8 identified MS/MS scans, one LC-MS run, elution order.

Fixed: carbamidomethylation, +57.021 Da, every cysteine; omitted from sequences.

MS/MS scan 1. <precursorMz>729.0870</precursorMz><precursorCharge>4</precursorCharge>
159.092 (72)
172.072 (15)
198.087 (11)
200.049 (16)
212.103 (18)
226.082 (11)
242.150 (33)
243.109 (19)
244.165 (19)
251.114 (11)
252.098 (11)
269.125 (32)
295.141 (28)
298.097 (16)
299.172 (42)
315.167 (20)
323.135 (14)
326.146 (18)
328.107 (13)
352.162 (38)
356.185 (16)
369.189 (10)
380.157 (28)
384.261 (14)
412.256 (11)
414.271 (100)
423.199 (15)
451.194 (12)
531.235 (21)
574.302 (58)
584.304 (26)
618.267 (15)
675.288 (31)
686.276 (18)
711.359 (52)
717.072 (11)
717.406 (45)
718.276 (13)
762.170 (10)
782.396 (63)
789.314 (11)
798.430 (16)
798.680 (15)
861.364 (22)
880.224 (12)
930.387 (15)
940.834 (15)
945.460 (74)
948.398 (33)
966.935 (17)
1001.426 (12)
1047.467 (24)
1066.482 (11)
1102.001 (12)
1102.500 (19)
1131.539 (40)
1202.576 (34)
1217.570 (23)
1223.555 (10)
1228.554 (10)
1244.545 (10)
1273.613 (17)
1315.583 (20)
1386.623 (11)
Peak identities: 414.27 [y(4)]; 574.30 [y(5) +C]; 711.36 [y(6) +H]; 356.19 [y(6)^2]; 782.40 [y(7) +A]; 945.46 [y(8) +Y]; 1131.54 [y(9) +W]; 1202.58 [y(10) +A]; 1273.61 [y(11) +A]; 966.94 [y(16)^2]; 1223.56 [y(22)^2]; 269.13 [b(3) +GPN]; 326.15 [b(4) +G]; 1066.48 [b(21)^2]; 1102.00 [b(22)^2 +A]; 251.11 [b(3)-H2O]; 252.10 [b(3)-NH3]; 380.16 [b(5)-NH3]; 451.19 [b(6)-NH3]; 172.07 [int. NG]; 212.10 [int. PN]; 242.15 [int. VAA]; 243.11 [int. NGA]; 298.10 [int. HC]; 299.17 [int. GVAA]; 315.17 [int. ASGV]; 159.09 [Imm-W]; 1102.50 [b(22)^2 iso1]
Candidates:
  GPNGAASGVAAQHSQCFAAWYAHCPGLK | strong
Chemical formula: C127H185N39O37S2; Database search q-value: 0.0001; Protein: Pyruvate dehydrogenase E1 component subunit beta, mitochondrial (Pdhb, Q7K5K3)

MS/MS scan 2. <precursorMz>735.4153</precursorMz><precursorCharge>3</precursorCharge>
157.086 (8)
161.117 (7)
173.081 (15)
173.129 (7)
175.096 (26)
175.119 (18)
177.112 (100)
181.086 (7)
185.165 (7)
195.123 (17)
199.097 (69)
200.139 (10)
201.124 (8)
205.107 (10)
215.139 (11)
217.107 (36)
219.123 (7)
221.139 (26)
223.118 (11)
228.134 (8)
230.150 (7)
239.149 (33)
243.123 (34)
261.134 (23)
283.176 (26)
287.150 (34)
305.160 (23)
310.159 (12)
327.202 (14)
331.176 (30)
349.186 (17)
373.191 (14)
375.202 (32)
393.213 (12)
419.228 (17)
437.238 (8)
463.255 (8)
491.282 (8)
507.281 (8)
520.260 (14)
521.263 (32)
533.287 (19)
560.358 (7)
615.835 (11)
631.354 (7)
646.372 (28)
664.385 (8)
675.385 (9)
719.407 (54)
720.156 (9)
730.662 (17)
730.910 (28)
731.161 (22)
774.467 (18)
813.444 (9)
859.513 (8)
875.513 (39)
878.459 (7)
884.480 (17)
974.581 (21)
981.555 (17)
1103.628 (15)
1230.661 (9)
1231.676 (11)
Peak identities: 175.12 [y(1) +R]; 533.29 [y(4) +VMQ]; 646.37 [y(5) +I]; 774.47 [y(6) +K]; 875.51 [y(7) +T]; 974.58 [y(8) +V]; 1103.63 [y(9) +E]; 1231.68 [y(11) +GA]; 859.51 [b(7)]; 1230.66 [b(11)]; 615.84 [b(11)^2]; 507.28 [b(9)-NH3^2]
Candidates:
  NRLKYALNGAEVTKIVMQR | very strong
Chemical formula: C96H166N30O27S; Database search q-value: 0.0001; Protein: Small ribosomal subunit protein eS4 (RpS4, P41042)

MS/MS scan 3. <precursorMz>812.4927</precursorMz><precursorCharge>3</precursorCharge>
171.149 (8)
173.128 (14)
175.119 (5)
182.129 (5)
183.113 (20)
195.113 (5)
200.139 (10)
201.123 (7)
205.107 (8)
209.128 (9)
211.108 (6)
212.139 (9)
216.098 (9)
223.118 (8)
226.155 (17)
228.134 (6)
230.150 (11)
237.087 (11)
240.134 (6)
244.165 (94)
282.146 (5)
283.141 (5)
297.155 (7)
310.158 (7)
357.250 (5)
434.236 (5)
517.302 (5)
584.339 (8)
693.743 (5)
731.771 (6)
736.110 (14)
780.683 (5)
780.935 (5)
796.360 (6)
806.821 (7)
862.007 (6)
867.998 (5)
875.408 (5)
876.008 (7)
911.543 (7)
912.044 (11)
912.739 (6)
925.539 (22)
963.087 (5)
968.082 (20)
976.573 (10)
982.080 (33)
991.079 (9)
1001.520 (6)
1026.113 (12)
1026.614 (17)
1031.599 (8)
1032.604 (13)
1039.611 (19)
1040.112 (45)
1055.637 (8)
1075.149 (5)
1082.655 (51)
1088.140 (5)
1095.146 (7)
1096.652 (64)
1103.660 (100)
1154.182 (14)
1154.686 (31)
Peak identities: 244.17 [y(2) +PK]; 357.25 [y(3) +I]; 1026.61 [y(17)^2]; 1103.66 [y(19)^2 +PG]; 736.11 [y(19)^3]; 1154.18 [y(20)^2 +T]; 230.15 [b(2) +KT]; 1040.11 [b(18)^2]; 1096.65 [b(19)^2 +I]; 226.16 [y(2)-H2O]; 1095.15 [y(19)-NH3^2]; 212.14 [b(2)-H2O]; 1031.60 [b(18)-NH3^2]; 1088.14 [b(19)-NH3^2]; 806.82 [precursor-NH3^3]; 200.14 [int. QV-CO]; 228.13 [int. QV]; 283.14 [int. PGQ]; 1154.69 [y(20)^2 iso1]
Candidates:
  KTPGQILIRYQVQRANIVIPK | strong
Chemical formula: C111H191N33O28; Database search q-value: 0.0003; Protein: Aldo-keto reductase 1B (Ar1, M9PF61)

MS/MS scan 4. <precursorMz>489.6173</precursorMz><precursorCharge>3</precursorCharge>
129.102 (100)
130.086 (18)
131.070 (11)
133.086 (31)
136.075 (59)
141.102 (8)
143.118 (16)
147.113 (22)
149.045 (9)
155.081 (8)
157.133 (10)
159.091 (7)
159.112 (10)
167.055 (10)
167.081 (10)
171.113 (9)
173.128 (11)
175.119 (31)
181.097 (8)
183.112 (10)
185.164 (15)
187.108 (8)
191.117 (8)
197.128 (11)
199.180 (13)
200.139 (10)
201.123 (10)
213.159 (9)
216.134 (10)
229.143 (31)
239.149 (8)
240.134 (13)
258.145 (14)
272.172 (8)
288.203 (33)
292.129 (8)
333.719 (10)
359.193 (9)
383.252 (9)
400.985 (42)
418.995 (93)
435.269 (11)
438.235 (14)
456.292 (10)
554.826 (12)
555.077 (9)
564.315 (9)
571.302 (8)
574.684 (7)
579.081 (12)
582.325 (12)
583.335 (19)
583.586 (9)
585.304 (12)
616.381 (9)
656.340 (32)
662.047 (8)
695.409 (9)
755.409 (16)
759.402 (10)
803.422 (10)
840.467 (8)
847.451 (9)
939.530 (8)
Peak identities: 147.11 [y(1) +K]; 438.24 [y(3) +YQ]; 585.30 [y(4) +F]; 656.34 [y(5) +A]; 755.41 [y(6) +V]; 939.53 [y(8) +AL]; 129.10 [y(1)-H2O]; 130.09 [y(1)-NH3]; 258.15 [y(2)-NH3]; 582.33 [b(6)-NH3]; 695.41 [b(7)-NH3]; 136.08 [Imm-Y]
Candidates:
  QAISKALVAFYQK | very strong
Chemical formula: C69H111N17O18; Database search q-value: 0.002; Protein: Small ribosomal subunit protein uS9 (RpS16, Q9W237)

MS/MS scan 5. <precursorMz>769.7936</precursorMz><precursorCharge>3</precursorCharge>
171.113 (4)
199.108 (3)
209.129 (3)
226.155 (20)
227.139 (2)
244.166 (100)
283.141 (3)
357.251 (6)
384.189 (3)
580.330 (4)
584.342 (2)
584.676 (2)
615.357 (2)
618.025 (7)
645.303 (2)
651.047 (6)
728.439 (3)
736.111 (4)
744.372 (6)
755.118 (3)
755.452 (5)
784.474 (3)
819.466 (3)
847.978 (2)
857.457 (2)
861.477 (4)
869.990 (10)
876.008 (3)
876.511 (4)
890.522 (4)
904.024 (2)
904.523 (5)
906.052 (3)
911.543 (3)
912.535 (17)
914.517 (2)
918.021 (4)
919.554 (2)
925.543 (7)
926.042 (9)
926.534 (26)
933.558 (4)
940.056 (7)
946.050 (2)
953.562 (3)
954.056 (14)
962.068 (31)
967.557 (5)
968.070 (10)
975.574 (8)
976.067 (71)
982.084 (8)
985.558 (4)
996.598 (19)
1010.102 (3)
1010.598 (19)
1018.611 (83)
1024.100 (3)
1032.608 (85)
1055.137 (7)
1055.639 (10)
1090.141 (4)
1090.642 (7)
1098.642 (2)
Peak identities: 244.17 [y(2) +PK]; 357.25 [y(3) +I]; 906.05 [y(15)^2]; 1055.14 [y(18)^2 +GQI]; 736.11 [y(19)^3 +P]; 199.11 [b(2) +TP]; 384.19 [b(4) +GQ]; 869.99 [b(15)^2]; 926.53 [b(16)^2 +I]; 976.07 [b(17)^2 +V]; 1032.61 [b(18)^2 +I]; 226.16 [y(2)-H2O]; 227.14 [y(2)-NH3]; 861.48 [b(15)-NH3^2]; 918.02 [b(16)-NH3^2]; 967.56 [b(17)-NH3^2]; 1024.10 [b(18)-NH3^2]; 171.11 [a(2)]; 283.14 [int. PGQ]; 1055.64 [y(18)^2 iso1]
Candidates:
  TPGQILIRYQVQRANIVIPK | strong
Chemical formula: C105H179N31O27; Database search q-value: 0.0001; Protein: Aldo-keto reductase 1B (Ar1, M9PF61)
Likely co-fragmented peptide: KINCEVIGCSTDSQFTHLAWINTPRK, 4+, precursor 769.63. Ions: 615.36 [y(5)]; 645.30 [b(5)]; 728.44 [y(6)]; 744.37 [b(6)]; 857.46 [b(7)]; 914.52 [y(7)]; 985.56 [y(8)]; 1098.64 [y(9)]

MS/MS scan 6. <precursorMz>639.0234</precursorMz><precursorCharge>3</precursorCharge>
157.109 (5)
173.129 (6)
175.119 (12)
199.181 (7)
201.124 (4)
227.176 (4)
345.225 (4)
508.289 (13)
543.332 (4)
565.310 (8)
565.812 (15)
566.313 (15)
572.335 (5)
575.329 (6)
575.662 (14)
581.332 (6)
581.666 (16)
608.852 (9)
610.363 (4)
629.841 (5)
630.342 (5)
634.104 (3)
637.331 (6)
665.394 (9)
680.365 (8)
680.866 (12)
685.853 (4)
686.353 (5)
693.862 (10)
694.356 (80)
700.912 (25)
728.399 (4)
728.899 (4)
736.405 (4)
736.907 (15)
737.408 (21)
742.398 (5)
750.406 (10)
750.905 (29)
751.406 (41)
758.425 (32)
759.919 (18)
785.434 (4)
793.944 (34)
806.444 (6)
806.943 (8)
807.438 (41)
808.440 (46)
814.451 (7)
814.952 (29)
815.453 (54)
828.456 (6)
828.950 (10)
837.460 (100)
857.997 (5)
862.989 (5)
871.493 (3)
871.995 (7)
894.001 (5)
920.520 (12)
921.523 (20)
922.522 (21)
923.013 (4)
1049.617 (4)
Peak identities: 175.12 [y(1) +R]; 543.33 [y(9)^2]; 608.85 [y(10)^2 +M]; 665.39 [y(11)^2 +L]; 700.91 [y(12)^2 +A]; 758.43 [y(13)^2 +D]; 793.94 [y(14)^2 +A]; 837.46 [y(15)^2 +S]; 894.00 [y(16)^2 +I]; 157.11 [y(1)-H2O]; 785.43 [y(14)-NH3^2]; 828.46 [y(15)-H2O^2]; 828.95 [y(15)-NH3^2]
Candidates:
  AGISADALMAKISIQNRR | very strong
Chemical formula: C80H143N27O25S; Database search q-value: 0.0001
Likely co-fragmented peptide: RPYEKARLDQELKIIGEYGLR, 4+, precursor 637.61. Ions: 345.23 [y(3)]; 508.29 [y(4)]; 637.33 [y(5)]; 694.36 [y(6)]; 807.44 [y(7)]; 920.52 [y(8)]

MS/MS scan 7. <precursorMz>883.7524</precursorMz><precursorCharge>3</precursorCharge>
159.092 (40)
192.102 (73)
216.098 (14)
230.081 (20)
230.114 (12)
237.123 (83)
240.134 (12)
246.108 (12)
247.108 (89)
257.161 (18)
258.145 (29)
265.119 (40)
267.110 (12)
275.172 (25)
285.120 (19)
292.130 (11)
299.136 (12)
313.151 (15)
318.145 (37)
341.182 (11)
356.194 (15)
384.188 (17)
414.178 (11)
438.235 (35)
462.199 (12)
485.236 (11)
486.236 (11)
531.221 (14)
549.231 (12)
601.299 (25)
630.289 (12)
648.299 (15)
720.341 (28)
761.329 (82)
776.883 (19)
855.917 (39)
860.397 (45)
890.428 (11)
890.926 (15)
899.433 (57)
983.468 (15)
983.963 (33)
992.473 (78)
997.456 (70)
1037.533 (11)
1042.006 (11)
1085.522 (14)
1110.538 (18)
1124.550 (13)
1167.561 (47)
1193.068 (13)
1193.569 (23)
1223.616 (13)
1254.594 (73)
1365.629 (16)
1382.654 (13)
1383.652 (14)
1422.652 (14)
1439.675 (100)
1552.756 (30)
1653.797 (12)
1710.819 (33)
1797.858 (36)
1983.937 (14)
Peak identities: 275.17 [y(2) +QK]; 438.24 [y(3) +Y]; 601.30 [y(4) +Y]; 761.33 [y(5) +C]; 860.40 [y(6) +V]; 997.46 [y(7) +H]; 1110.54 [y(8) +L]; 1167.56 [y(9) +G]; 1254.59 [y(10) +S]; 1382.65 [y(11) +Q]; 1439.68 [y(12) +G]; 720.34 [y(12)^2]; 1552.76 [y(13) +L]; 776.88 [y(13)^2]; 1653.80 [y(14) +T]; 1710.82 [y(15) +G]; 855.92 [y(15)^2]; 1797.86 [y(16) +S]; 899.43 [y(16)^2]; 1983.94 [y(17) +W]; 992.47 [y(17)^2]; 1042.01 [y(18)^2 +V]; 1085.52 [y(19)^2 +S]; 1193.07 [y(22)^2 +AGS]; 265.12 [b(2) +YT]; 257.16 [y(2)-H2O]; 258.15 [y(2)-NH3]; 1365.63 [y(11)-NH3]; 1422.65 [y(12)-NH3]; 890.43 [y(16)-H2O^2]; 890.93 [y(16)-NH3^2]; 983.47 [y(17)-H2O^2]; 983.96 [y(17)-NH3^2]; 247.11 [b(2)-H2O]; 318.15 [b(3)-H2O]; 462.20 [b(5)-H2O]; 549.23 [b(6)-H2O]; 648.30 [b(7)-H2O]; 237.12 [a(2)]; 216.10 [int. QS]; 230.11 [int. TAG]; 246.11 [int. SGT]; 292.13 [int. YQ]; 159.09 [Imm-W]; 1193.57 [y(22)^2 iso1]; 1383.65 [y(11) iso1]
Candidates:
  YTAGSSVWSGTLGQSGLHVCYYQK | very strong
Chemical formula: C118H173N31O37S; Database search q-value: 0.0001; Protein: Mitochondrial import receptor subunit TOM40 homolog 1 (Tom40, Q9U4L6)

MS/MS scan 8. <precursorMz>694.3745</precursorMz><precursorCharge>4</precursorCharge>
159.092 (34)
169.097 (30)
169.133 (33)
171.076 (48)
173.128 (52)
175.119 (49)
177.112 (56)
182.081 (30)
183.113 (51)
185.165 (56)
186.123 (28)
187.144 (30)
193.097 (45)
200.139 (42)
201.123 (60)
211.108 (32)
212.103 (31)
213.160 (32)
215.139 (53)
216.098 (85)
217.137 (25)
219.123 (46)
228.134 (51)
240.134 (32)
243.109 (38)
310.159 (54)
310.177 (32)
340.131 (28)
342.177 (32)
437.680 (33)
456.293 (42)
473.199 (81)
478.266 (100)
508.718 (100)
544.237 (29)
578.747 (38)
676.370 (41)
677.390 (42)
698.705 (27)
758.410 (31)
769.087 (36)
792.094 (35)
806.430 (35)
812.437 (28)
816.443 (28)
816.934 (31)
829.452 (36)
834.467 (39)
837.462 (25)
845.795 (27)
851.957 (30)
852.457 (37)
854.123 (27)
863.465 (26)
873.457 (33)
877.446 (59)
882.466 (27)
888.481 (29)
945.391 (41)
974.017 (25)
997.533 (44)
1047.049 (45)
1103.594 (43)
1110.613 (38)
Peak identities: 310.18 [y(2) +YK]; 478.27 [y(4) +PA]; 834.47 [y(7) +KEV]; 997.53 [y(8) +Y]; 1110.61 [y(9) +L]; 816.44 [y(13)^2]; 851.96 [y(14)^2 +A]; 1047.05 [y(17)^2 +FDK]; 1103.59 [y(18)^2 +L]; 769.09 [y(19)^3 +V]; 228.13 [b(2) +LN]; 342.18 [b(3) +N]; 829.45 [b(7)]; 211.11 [b(2)-NH3]; 812.44 [b(7)-NH3]; 200.14 [a(2)]; 852.46 [y(14)^2 iso1]
Candidates:
  LNNQVLFDKATYEKLYKEVPAYK | very strong
Chemical formula: C130H200N30O37; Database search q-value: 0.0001; Protein: Small ribosomal subunit protein eS25 (RpS25, P48588)

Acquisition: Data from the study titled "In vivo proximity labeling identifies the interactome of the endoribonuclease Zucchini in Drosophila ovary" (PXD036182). The sample was obtained from Drosophila melanogaster. Ovaries lysed in SDS, acetone precipitated, urea denatured, reduced, alkylated, trypsin digested; biotinylated peptides enriched on streptavidin beads and eluted with acetonitrile/TFA; label-free LC-MS/MS on Orbitrap Eclipse. The protein sample was treated with trypsin for digestion. MS/MS on Orbitrap Eclipse, fragmentation by HCD.